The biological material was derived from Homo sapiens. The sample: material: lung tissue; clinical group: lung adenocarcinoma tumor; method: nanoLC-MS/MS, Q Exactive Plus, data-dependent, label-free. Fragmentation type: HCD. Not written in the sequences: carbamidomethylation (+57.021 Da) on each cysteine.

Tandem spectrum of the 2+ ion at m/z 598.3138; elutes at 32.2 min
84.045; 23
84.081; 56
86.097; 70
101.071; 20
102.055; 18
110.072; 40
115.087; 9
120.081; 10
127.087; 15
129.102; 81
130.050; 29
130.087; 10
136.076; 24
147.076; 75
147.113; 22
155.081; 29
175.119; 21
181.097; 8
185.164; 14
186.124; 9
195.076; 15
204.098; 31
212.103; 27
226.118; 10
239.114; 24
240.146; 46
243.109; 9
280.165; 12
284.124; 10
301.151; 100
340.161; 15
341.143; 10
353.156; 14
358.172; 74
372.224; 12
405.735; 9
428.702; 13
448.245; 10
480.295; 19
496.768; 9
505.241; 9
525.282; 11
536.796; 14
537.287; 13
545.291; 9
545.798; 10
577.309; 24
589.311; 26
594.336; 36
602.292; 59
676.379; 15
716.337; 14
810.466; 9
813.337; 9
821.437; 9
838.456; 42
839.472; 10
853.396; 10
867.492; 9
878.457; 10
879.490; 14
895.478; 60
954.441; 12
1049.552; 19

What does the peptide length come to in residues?
11 amino acid residues.

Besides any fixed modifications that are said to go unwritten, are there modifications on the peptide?
None.

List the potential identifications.
KITHNPFGPGQ
Estimated probability: 0.99

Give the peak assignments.
immonium Q-17 84.045, immonium K-17 84.081, immonium L/I 86.097, immonium Q 101.071, immonium H 110.072, immonium F 120.081, GP-28 internal 127.087, y1-17 130.050, y1 147.076, GP internal 155.081, y2 204.098, NP internal 212.103, TH internal 239.114, y3-17 284.124, y3 301.151, y4-18 340.161, y4-17 341.143, THN internal 353.156, y4 358.172, b8^2 448.245, b4 480.295, b9^2 496.768, y5 505.241, b10^2 525.282, b5-17 577.309, precursor-18^2 589.311, b5 594.336, y6 602.292, y7 716.337, a7 810.466, b7-17 821.437, b7 838.456, y8 853.396, b8-17 878.457, b8 895.478, y9 954.441, b10 1049.552